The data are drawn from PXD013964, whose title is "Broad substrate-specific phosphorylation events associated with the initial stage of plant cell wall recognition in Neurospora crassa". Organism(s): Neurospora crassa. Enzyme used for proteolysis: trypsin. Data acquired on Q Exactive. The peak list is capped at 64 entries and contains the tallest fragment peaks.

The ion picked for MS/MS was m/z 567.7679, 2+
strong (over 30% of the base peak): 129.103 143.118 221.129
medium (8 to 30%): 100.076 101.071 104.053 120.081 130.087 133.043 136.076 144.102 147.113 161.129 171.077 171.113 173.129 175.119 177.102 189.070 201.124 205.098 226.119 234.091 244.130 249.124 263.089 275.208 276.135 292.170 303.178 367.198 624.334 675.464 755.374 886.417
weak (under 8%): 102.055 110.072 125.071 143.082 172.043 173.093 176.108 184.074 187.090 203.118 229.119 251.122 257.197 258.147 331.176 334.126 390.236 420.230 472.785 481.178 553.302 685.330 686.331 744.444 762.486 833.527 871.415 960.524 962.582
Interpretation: TFMMAYDKK, firm
Modifications: none | Calculated monoisotopic mass: 1133.5249 Da | Order taken from the database: T1-F2
Matched peaks:
- 104.053: imm M
- 120.081: imm F
- 129.103: y1-H2O
- 130.087: y1-NH3
- 136.076: imm Y
- 147.113: y1
- 221.129: a2
- 249.124: b2
- 257.197: y2-H2O
- 275.208: y2
- 334.126: MMA internal
- 390.236: y3
- 481.178: MAYD internal
- 553.302: y4
- 624.334: y5
- 755.374: y6
- 886.417: y7